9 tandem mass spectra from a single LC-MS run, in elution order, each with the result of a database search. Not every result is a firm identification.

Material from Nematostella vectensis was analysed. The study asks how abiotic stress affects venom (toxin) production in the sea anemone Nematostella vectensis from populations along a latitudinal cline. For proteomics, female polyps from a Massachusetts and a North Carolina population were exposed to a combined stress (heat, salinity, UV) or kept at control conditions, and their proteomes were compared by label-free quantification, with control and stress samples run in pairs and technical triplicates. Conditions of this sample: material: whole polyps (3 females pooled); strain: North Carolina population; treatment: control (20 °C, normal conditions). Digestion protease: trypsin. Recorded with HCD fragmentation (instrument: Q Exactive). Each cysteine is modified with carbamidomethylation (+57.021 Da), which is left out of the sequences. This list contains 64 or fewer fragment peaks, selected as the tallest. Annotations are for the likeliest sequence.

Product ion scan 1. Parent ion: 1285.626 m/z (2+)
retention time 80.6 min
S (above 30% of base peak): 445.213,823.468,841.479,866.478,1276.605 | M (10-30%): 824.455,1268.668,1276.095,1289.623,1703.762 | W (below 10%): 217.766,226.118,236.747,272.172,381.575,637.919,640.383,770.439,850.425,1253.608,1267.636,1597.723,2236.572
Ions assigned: 866.48 is y8, 1276.61 is prec-17^2, 1703.76 is b17, 1276.10 is prec-18^2, 640.38 is y6, 272.17 is y2, 226.12 is int PAG
Plausible peptides:
  SPAGEEPVVNGDGEHLDPEAPISPR with an M+1 precursor (confidence 0.60)

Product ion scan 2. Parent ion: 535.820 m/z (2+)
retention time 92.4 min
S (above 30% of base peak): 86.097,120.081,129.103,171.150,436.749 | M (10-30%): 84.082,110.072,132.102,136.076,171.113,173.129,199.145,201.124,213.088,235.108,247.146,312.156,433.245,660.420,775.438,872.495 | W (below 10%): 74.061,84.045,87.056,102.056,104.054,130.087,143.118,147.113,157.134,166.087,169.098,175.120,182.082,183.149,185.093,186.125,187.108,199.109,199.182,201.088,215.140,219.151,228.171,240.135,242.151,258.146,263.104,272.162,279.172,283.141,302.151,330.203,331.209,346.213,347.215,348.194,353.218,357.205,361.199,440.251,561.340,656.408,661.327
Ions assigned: 86.10 is imm L/I, 120.08 is imm F, 436.75 is y8^2, 171.15 is a2, 433.25 is y4, 213.09 is int PD, 199.15 is b2, 775.44 is y7, 872.50 is y8, 312.16 is int VPD, 84.08 is imm K-17, 132.10 is y1, 440.25 is int PDVK, 185.09 is int PD-28, 561.34 is y5, 302.15 is int PGF, 279.17 is y2, 228.17 is int VK
Plausible peptides:
  VVPDVKPGFL (confidence 0.99)

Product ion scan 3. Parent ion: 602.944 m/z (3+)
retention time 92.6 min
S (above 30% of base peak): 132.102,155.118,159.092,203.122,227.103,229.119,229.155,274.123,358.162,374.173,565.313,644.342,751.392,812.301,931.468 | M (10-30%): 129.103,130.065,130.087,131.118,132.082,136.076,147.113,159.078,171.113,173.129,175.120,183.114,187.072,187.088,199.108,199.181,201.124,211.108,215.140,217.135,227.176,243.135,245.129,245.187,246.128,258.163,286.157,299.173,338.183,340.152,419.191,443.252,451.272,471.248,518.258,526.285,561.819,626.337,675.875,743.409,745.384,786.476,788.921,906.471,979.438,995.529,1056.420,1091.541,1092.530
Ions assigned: 159.09 is imm W, 751.39 is y5, 565.31 is y4, 812.30 is b7, 175.12 is y1, 136.08 is imm Y, 187.07 is b2, 1092.53 is y8-18, 1056.42 is b9, 451.27 is y3, 159.08 is a2, 338.18 is y2
Plausible peptides:
  GEVNHCDPFWNLYR (confidence 0.99)

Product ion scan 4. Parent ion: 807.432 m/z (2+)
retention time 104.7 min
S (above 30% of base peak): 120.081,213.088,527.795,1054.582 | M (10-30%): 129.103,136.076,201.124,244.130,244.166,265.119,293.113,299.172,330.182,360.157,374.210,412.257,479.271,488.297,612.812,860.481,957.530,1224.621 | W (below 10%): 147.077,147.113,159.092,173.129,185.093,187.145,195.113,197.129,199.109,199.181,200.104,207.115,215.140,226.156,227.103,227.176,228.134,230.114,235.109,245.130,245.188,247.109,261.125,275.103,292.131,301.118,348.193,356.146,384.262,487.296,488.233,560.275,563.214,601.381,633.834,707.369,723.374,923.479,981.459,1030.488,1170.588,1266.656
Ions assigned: 120.08 is imm F, 1054.58 is y10, 527.80 is y10^2, 213.09 is int PD, 330.18 is b3-18, 360.16 is int FPD, 957.53 is y9, 201.12 is b2, 479.27 is y9^2, 860.48 is y8, 560.28 is b5, 173.13 is a2, 207.12 is int SF-28, 245.13 is int FP, 185.09 is int PS, 227.18 is y2-18, 633.83 is y12^2, 348.19 is b3, 235.11 is int SF, 195.11 is int PP, 245.19 is y2, 707.37 is y13^2, 1266.66 is y12
Plausible peptides:
  LSFPDPPPSKTDSLL (confidence 0.85)

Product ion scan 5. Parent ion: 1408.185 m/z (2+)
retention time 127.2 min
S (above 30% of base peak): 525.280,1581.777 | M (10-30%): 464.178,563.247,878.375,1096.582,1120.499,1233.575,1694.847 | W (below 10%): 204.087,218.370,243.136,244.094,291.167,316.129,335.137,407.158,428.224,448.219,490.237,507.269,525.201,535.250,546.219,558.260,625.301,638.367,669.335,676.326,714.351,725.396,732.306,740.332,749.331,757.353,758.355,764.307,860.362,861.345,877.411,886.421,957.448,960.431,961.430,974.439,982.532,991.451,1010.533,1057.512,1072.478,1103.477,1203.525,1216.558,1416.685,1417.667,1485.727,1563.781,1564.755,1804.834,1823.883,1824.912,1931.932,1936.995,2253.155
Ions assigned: 1581.78 is y15, 525.28 is y5, 1120.50 is b9, 464.18 is b4, 1694.85 is y16, 563.25 is b5, 1233.58 is b10, 878.38 is b7, 1096.58 is y11, 1103.48 is b9-17, 244.09 is b2, 991.45 is b8, 749.33 is b6, 861.35 is b7-17, 291.17 is y3, 974.44 is b8-17, 558.26 is int WELE, 1564.76 is y15-17, 535.25 is a5, 1937.00 is y18, 982.53 is y10, 316.13 is int WE, 507.27 is y5-18, 1216.56 is b10-17, 1823.88 is y17, 407.16 is b3, 732.31 is b6-17, 725.40 is y7, 428.22 is y4, 243.14 is int EL, 1563.78 is y15-18, 860.36 is b7-18, 638.37 is y6, 546.22 is b5-17
Plausible peptides:
  NEYGVWELEIPCLDNGSLSIPHGSK with an M+1 precursor (confidence 0.99)

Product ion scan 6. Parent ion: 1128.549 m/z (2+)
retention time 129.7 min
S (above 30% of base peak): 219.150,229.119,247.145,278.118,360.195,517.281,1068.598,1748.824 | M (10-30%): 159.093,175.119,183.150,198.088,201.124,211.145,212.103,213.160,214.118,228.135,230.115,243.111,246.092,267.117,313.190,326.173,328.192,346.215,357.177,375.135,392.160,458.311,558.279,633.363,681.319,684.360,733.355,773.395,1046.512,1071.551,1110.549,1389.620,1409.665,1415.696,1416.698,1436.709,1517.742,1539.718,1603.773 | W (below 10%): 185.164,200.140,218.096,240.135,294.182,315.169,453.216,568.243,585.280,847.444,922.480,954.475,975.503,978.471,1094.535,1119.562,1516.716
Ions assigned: 360.20 is b3, 1748.82 is y15, 213.16 is b2, 1416.70 is b12, 294.18 is y2, 185.16 is a2
Plausible peptides:
  VLM[Oxidation]FPIEDDQIVEDTEAFK with an M+1 precursor (confidence 0.40)

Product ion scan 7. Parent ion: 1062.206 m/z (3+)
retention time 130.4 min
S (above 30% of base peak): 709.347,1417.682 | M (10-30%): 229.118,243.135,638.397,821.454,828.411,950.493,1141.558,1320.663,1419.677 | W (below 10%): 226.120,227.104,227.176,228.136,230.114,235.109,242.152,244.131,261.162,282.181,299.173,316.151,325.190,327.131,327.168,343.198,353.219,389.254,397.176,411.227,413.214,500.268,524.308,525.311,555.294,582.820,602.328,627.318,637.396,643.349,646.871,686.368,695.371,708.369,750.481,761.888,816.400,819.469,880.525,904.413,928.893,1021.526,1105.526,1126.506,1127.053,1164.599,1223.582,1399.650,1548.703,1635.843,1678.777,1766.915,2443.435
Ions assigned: 709.35 is y13^2, 1417.68 is y13, 1419.68 is y26-17^2, 950.49 is b9, 229.12 is int VE, 243.14 is int EI, 821.45 is b8, 819.47 is y7, 1548.70 is y14, 582.82 is b11^2, 316.15 is int SVE, 389.25 is y3, 1766.92 is b17, 1635.84 is b16, 244.13 is int GVS, 1399.65 is y13-18, 695.37 is b14-18^2, 602.33 is b12-18^2, 397.18 is int PPSD, 227.18 is int IL, 708.37 is b7, 1223.58 is y11, 1021.53 is y9, 343.20 is int GVSV, 411.23 is b8^2, 226.12 is int GVS-18
Plausible peptides:
  GGTIHEILELTGVSVEMPPSDSDSETITLR with an M+1 precursor (confidence 0.90)

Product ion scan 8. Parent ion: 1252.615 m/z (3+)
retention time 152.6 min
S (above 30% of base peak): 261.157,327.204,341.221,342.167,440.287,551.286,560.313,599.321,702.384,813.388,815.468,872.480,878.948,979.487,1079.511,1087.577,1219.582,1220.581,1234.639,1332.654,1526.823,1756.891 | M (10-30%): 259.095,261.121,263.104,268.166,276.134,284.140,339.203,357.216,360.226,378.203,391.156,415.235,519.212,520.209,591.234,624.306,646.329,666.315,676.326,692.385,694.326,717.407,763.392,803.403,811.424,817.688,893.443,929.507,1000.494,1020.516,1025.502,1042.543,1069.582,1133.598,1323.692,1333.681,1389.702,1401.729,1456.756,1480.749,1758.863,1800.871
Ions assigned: 702.38 is b6, 261.16 is b2, 1332.65 is b11, 1756.89 is y17, 1526.82 is y15-18, 878.95 is y17^2, 1220.58 is b10 iso1, 1219.58 is b10, 1020.52 is y9, 268.17 is int PGL, 1133.60 is y10, 360.23 is y3, 692.39 is y6, 520.21 is int FQ[Deamidated]DQ
Plausible peptides:
  IFGLRDECVEIFQ[Deamidated]DQFPDSGPGLIEQAFNAVNK with an M+1 precursor (confidence 0.35)
  IFGLRDECVEIFQDQ[Deamidated]FPDSGPGLIEQAFNAVNK with an M+1 precursor (confidence 0.30)
  IFGLRDECVEIFQDQFPDSGPGLIEQAFNAVNK with an M+2 precursor (confidence 0.20)

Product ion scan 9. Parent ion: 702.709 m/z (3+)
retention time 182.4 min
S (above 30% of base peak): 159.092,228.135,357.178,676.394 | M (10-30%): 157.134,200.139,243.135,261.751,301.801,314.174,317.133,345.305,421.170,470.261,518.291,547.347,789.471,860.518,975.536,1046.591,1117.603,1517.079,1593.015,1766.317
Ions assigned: 357.18 is b3, 228.14 is b2, 676.39 is y6, 1117.60 is y11, 243.14 is int IE, 789.47 is y7, 200.14 is a2, 470.26 is b4, 975.54 is y9, 1046.59 is y10, 547.35 is y5, 421.17 is int YEQ, 860.52 is y8, 314.17 is int AIE
Plausible peptides:
  [Carbamyl]-AIEIYEQVAADAIESSILK (confidence 0.85)